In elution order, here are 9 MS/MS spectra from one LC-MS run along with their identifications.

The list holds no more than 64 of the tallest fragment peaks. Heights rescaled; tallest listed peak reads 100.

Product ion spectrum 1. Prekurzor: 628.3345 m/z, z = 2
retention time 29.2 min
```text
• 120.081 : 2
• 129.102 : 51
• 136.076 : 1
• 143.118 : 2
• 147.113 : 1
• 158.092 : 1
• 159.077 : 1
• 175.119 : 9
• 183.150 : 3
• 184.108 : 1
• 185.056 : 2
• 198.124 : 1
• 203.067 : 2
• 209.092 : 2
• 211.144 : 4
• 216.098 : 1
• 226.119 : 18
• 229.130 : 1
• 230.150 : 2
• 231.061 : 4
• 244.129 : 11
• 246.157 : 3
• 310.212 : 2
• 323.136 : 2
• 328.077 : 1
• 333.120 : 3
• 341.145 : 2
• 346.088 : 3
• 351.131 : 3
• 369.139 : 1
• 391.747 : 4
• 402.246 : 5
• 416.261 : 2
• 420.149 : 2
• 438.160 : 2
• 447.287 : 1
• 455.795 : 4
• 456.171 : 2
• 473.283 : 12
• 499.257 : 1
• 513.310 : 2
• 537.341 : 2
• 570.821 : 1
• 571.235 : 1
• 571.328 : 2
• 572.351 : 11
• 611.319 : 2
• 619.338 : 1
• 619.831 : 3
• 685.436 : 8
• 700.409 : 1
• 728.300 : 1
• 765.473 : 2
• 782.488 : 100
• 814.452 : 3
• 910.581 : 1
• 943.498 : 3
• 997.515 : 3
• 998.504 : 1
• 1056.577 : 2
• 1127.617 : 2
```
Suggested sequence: DDDKPLVAGVAR (near certain, 99%)
Monoisotopic mass: 1254.6568 Da | Precursor error: -1.9 ppm
Fragment ions: 175.119 is y1 | 246.157 is y2 | 402.246 is y4 | 473.283 is y5 | 572.351 is y6 | 685.436 is y7 | 782.488 is y8 | 391.747 is y8 2+ | 910.581 is y9 | 455.795 is y9 2+ | 513.310 is y10 2+ | 570.821 is y11 2+ | 231.061 is b2 | 346.088 is b3 | 571.235 is b5 | 158.092 is y1-NH3 | 229.130 is y2-NH3 | 447.287 is y9-NH3 2+ | 328.077 is b3-H2O | 456.171 is b4-H2O | 203.067 is a2 | 183.150 is int PL-CO | 211.144 is int PL | 244.129 is int DK | 310.212 is int PLV | 537.341 is int PLVAGV | 571.328 is y11 2+ isotope

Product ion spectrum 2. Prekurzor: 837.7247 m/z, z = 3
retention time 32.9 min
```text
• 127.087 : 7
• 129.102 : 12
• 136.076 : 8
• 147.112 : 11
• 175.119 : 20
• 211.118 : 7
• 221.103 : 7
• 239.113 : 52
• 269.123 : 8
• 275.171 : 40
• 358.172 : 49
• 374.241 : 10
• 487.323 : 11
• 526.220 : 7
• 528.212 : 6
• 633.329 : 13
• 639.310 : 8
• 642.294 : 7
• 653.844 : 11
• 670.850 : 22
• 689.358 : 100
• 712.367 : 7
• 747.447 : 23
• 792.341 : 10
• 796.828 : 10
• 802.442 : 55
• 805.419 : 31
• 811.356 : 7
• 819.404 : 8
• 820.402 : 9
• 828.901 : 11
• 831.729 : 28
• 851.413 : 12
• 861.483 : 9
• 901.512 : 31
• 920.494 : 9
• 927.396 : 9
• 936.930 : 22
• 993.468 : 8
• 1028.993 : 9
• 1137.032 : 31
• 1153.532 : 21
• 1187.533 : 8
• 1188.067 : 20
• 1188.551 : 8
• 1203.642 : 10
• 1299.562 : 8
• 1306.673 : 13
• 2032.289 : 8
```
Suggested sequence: HTSEALGDYC(+57.02)AGPNHVLPTSGTAR (very likely, 90%)
Monoisotopic mass: 2510.1608 Da | Precursor error: -3.4 ppm
Fragment ions: 175.119 is y1 | 689.358 is y7 | 802.442 is y8 | 901.512 is y9 | 1306.673 is y13 | 653.844 is y13 2+ | 936.930 is y18 2+ | 993.468 is y19 2+ | 1028.993 is y20 2+ | 1137.032 is y22 2+ | 239.113 is b2 | 526.220 is b5 | 639.310 is b6 | 811.356 is b8 | 221.103 is b2-H2O | 796.828 is b15-H2O 2+ | 211.118 is a2 | 831.729 is precursor-H2O 3+ | 269.123 is int GPN | 136.076 is imm. Y

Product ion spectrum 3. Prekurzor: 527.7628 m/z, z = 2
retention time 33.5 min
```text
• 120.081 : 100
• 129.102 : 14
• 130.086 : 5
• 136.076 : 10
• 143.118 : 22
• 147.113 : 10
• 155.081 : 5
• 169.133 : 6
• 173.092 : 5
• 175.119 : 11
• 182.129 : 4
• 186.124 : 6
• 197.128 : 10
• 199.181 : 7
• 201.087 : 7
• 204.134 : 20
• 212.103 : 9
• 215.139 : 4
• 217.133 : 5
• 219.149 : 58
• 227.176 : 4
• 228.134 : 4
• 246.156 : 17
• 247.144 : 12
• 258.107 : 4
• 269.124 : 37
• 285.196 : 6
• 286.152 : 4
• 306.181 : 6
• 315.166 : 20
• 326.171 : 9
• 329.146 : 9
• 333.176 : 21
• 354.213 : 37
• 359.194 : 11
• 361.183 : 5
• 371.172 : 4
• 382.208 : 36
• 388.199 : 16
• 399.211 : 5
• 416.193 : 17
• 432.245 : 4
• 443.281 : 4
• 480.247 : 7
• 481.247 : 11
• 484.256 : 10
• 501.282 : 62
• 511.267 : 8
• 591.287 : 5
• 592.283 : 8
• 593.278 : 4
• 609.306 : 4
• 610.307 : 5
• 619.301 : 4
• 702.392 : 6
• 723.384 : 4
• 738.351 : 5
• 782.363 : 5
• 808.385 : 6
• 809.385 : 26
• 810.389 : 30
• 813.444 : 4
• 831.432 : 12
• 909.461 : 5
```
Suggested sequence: FVAEQFEGK (near certain, 99%)
Monoisotopic mass: 1053.5131 Da | Precursor error: -2.0 ppm
Fragment ions: 147.113 is y1 | 204.134 is y2 | 333.176 is y3 | 480.247 is y4 | 808.385 is y7 | 247.144 is b2 | 129.102 is y1-H2O | 130.086 is y1-NH3 | 186.124 is y2-H2O | 315.166 is y3-H2O | 219.149 is a2 | 329.146 is int AEQ | 120.081 is imm. F

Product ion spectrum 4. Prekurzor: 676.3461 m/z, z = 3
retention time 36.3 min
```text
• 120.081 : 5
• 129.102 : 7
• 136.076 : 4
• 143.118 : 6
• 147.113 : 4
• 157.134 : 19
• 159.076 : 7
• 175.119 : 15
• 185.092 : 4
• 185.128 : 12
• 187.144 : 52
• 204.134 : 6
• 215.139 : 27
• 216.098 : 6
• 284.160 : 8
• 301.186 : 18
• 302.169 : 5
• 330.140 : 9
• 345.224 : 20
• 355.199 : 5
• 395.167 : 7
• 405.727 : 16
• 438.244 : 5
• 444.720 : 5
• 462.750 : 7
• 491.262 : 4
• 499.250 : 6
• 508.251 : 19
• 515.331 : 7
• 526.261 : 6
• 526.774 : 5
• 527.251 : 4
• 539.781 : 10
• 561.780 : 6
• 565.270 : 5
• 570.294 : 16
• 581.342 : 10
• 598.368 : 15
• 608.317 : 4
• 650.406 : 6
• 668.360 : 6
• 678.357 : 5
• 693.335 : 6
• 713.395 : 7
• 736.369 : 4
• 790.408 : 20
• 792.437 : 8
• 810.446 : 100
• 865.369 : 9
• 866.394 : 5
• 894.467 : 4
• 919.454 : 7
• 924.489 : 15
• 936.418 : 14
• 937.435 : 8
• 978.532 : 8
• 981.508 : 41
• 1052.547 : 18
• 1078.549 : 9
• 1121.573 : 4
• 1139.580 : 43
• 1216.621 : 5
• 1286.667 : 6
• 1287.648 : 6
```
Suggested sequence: HGEAIGQGDALNDVVLHPGK (very likely, 90%)
Monoisotopic mass: 2026.0232 Da | Precursor error: -3.3 ppm
Fragment ions: 147.113 is y1 | 204.134 is y2 | 301.186 is y3 | 438.244 is y4 | 650.406 is y6 | 978.532 is y9 | 395.167 is b4 | 508.251 is b5 | 565.270 is b6 | 693.335 is b7 | 865.369 is b9 | 936.418 is b10 | 129.102 is y1-H2O | 284.160 is y3-NH3

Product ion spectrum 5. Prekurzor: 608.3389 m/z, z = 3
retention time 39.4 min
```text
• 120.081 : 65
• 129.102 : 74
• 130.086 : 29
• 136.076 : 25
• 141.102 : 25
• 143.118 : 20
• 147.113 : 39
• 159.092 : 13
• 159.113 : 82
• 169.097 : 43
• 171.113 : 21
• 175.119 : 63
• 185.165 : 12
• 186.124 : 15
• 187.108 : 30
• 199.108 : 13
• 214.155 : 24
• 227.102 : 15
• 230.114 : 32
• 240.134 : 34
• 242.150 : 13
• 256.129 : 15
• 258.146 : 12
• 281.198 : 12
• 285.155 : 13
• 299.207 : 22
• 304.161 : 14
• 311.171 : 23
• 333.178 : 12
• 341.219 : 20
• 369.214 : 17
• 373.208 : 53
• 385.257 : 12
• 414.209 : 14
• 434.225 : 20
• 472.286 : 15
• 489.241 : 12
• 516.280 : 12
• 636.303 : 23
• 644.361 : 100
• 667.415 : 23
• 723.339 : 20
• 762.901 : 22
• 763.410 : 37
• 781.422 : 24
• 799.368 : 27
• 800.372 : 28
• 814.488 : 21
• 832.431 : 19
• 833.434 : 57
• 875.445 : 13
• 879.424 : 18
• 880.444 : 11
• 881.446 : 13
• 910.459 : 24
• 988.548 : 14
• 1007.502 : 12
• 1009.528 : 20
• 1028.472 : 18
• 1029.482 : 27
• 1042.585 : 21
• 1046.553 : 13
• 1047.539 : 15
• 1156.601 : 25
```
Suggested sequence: KGLPTGLFVEHPLTGEK (near certain, 98%)
Monoisotopic mass: 1821.9989 Da | Precursor error: -2.2 ppm
Fragment ions: 147.113 is y1 | 333.178 is y3 | 434.225 is y4 | 644.361 is y6 | 781.422 is y7 | 910.459 is y8 | 1009.528 is y9 | 1156.601 is y10 | 762.901 is y14 2+ | 186.124 is b2 | 299.207 is b3 | 667.415 is b7 | 814.488 is b8 | 1042.585 is b10 | 129.102 is y1-H2O | 130.086 is y1-NH3 | 258.146 is y2-H2O | 763.410 is y7-H2O | 169.097 is b2-NH3 | 281.198 is b3-H2O | 141.102 is b3-H2O 2+ | 256.129 is int PTG | 369.214 is int GLPT | 516.280 is int PTGLF | 120.081 is imm. F

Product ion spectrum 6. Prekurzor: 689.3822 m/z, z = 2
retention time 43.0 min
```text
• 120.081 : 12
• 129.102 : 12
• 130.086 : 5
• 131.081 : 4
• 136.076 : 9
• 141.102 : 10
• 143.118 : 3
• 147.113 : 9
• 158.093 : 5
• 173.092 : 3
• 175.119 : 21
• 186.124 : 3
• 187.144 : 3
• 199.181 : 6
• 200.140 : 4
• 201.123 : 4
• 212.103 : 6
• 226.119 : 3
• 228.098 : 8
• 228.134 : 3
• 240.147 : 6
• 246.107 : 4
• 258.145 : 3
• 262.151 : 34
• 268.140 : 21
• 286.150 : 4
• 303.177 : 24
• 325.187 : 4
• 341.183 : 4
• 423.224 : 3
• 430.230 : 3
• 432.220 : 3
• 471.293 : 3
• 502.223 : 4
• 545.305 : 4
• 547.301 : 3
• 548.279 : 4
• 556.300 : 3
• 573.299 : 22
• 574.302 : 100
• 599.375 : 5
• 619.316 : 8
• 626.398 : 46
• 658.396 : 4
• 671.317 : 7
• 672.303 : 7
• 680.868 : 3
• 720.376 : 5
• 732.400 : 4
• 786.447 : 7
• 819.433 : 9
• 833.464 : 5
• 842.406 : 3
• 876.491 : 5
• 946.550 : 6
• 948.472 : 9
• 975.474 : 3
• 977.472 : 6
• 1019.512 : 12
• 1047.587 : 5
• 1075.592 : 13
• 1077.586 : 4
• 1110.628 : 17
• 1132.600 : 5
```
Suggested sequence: (-17.03)-QRPNIQLLEQR (near certain, 99%)
Monoisotopic mass: 1376.7524 Da | Precursor error: -1.9 ppm
Fragment ions: 175.119 is y1 | 303.177 is y2 | 432.220 is y3 | 545.305 is y4 | 786.447 is y6 | 1110.628 is y9 | 268.140 is b2 | 720.376 is b6 | 833.464 is b7 | 946.550 is b8 | 1075.592 is b9 | 158.093 is y1-NH3 | 286.150 is y2-NH3 | 547.301 is y9-NH3 2+ | 240.147 is a2 | 680.868 is precursor-NH3 2+ | 200.140 is int NI-CO | 212.103 is int PN | 228.134 is int NI | 325.187 is int PNI

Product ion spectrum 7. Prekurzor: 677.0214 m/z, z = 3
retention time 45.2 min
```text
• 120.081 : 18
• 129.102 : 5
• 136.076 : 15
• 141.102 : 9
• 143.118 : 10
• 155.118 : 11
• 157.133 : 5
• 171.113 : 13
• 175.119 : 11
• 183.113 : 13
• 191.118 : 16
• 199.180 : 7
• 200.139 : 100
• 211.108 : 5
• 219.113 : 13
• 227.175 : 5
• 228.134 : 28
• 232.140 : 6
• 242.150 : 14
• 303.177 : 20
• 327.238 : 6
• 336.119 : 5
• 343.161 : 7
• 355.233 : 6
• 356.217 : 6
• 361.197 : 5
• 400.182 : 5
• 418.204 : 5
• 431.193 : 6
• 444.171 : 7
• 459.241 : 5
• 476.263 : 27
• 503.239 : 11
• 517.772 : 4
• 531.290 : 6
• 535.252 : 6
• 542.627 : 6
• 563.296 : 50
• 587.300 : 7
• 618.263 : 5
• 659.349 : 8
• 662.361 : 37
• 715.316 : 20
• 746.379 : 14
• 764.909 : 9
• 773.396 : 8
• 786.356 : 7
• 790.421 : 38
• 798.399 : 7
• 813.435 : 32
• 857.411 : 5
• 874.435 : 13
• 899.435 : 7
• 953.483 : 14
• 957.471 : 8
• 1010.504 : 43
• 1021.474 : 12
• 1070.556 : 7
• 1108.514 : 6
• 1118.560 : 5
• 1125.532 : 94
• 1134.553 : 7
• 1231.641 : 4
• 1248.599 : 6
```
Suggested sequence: AFANPPSILTSTNKPEWR (very likely, 90%)
Monoisotopic mass: 2028.0429 Da | Precursor error: -0.2 ppm
Fragment ions: 175.119 is y1 | 361.197 is y2 | 1118.560 is y9 | 1231.641 is y10 | 764.909 is y13 2+ | 813.435 is y14 2+ | 219.113 is b2 | 191.118 is a2 | 120.081 is imm. F
Probably co-isolated: VVAIVDNDVVMQSQLDQR [z=3] - 303.177 is y2 | 418.204 is y3 | 531.290 is y4 | 659.349 is y5 | 746.379 is y6 | 874.435 is y7

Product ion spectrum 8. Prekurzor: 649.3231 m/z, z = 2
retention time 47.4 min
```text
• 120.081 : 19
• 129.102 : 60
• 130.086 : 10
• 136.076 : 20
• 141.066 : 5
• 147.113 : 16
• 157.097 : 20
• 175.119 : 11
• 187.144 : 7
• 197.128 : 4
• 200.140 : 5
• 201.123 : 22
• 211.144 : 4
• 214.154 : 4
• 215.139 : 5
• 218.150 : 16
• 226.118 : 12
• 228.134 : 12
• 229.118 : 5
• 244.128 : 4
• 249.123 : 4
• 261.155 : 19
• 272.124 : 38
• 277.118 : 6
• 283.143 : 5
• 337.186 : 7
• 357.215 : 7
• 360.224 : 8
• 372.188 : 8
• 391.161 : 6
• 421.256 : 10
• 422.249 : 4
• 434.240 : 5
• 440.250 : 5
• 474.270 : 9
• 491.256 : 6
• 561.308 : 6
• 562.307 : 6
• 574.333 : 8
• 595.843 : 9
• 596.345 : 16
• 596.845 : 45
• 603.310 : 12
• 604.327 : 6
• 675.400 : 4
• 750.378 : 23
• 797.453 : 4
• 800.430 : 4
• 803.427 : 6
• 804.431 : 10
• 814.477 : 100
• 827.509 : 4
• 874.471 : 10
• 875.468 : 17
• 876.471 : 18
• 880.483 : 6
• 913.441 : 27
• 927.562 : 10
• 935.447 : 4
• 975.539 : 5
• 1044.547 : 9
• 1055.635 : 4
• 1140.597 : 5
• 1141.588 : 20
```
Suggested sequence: GVDIYFENVGGK (near certain, 99%)
Monoisotopic mass: 1296.6350 Da | Precursor error: -2.6 ppm
Fragment ions: 147.113 is y1 | 261.155 is y3 | 360.224 is y4 | 474.270 is y5 | 603.310 is y6 | 750.378 is y7 | 913.441 is y8 | 157.097 is b2 | 272.124 is b3 | 130.086 is y1-NH3 | 129.102 is a2 | 244.128 is a3 | 391.161 is int FEN | 120.081 is imm. F | 136.076 is imm. Y

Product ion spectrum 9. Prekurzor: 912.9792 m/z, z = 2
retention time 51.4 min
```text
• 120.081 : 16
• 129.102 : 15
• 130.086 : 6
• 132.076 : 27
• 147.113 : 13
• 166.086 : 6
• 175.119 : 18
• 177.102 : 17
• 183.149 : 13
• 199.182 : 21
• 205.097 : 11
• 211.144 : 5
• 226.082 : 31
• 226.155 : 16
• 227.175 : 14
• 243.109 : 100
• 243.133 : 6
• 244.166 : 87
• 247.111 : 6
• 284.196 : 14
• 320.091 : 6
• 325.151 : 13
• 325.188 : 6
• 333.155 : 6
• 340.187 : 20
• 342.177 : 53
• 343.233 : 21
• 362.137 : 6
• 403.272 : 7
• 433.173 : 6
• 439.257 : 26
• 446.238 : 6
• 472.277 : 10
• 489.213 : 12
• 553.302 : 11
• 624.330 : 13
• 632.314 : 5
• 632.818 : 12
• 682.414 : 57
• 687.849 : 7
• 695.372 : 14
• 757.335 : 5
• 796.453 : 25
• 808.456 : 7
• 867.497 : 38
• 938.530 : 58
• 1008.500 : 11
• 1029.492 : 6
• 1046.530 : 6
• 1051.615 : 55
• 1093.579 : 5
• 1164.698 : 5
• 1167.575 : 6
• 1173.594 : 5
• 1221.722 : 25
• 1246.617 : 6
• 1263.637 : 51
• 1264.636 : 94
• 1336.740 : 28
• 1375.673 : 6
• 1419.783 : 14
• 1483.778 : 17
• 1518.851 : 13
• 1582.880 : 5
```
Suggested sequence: NQVM(+15.99)DGLLAANPIEVPK (near certain, 99%)
Monoisotopic mass: 1823.9451 Da | Precursor error: -0.7 ppm
Fragment ions: 147.113 is y1 | 244.166 is y2 | 343.233 is y3 | 472.277 is y4 | 682.414 is y6 | 796.453 is y7 | 867.497 is y8 | 938.530 is y9 | 1051.615 is y10 | 1164.698 is y11 | 1221.722 is y12 | 1336.740 is y13 | 1483.778 is y14 | 243.109 is b2 | 342.177 is b3 | 489.213 is b4 | 129.102 is y1-H2O | 130.086 is y1-NH3 | 226.155 is y2-H2O | 1419.783 is y14-CH4SO | 1518.851 is y15-CH4SO | 226.082 is b2-NH3 | 325.151 is b3-NH3 | 183.149 is int PI-CO | 199.182 is int LL-CO | 211.144 is int PI | 227.175 is int LL | 243.133 is int IE | 247.111 is int VM(+15.99) | 284.196 is int GLL | 320.091 is int M(+15.99)DG | 325.188 is int NPI | 340.187 is int PIE | 362.137 is int VM(+15.99)D | 433.173 is int M(+15.99)DGL | 439.257 is int PIEV

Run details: The digesting enzyme was trypsin. Tandem mass spectra were obtained on Q Exactive Plus by means of HCD fragmentation.